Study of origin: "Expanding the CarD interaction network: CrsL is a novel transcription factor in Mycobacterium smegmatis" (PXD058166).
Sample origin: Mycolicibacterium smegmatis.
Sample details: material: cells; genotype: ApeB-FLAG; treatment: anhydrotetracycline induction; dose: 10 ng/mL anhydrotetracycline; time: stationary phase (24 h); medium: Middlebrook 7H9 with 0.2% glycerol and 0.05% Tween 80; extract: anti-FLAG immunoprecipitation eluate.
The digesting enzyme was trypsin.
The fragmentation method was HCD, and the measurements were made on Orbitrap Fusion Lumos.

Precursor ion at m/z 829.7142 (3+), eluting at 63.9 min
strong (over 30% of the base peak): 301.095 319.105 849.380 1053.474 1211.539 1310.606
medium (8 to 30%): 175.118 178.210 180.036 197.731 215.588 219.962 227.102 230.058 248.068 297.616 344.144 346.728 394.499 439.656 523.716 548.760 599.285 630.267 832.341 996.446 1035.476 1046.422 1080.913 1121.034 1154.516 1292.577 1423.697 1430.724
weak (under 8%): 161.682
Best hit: C[+57.0215]SAVDDLAMTLVGTGFSYSHEAR, probability 99%
Modified residues: carbamidomethylation on C1; Elemental formula: C105H163N29O37S2; Calculated mass: 2486.1206 Da; Share of listed intensity explained: 69%; Species: Mycolicibacterium smegmatis; Precursor neutral mass: 2486.121 Da; Stretches of unproven order: C1-S2, D5-A8, M9-T10, S17-Y18, S19-A22
Explained peaks:
y1 175.118
y5 599.285
y7 849.380
y8 996.446
y9 1053.474
y10 1154.516
y11 1211.539
y12 1310.606
y13 1423.697
y19 2+ 1035.476
b2 248.068
b3 319.105
b8 832.341
b2-H2O 230.058
b3-H2O 301.095
b10-H2O 1046.422
int. DDL 344.144